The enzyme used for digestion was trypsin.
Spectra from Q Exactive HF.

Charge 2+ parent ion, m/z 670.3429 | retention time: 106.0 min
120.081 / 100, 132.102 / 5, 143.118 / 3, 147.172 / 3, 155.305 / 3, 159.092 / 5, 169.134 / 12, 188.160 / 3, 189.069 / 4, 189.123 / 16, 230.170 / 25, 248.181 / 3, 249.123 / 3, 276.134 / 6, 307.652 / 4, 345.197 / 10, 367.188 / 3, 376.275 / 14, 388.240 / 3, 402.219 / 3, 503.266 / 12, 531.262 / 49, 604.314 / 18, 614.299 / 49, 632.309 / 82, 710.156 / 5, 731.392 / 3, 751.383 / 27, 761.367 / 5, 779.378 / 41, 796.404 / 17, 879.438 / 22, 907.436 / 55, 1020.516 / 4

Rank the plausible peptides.
[TMT6plex]-DGETFQLMGL
Confidence in the match: 0.99

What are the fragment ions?
120.081: Imm-F, 132.102: y1, 189.069: internal MG, 189.123: y2, 230.170: whole tag, 249.123: internal TF, 276.134: internal FQ, 345.197: b1, 402.219: b2, 503.266: a3, 531.262: b3, 604.314: a4, 614.299: b4-H2O, 632.309: b4, 751.383: a5, 761.367: b5-H2O, 779.378: b5, 879.438: a6, 907.436: b6, 1020.516: b7

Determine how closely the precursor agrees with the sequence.
Expected m/z 670.3419; deviation +1.5 ppm.

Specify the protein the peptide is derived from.
Major urinary protein 11 (Mup11, P04938), residues 129 to 138 (shared; other genes: 17).

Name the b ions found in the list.
b1, b2, b3, b4, b5, b6 and b7.

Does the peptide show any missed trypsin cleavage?
No site was missed.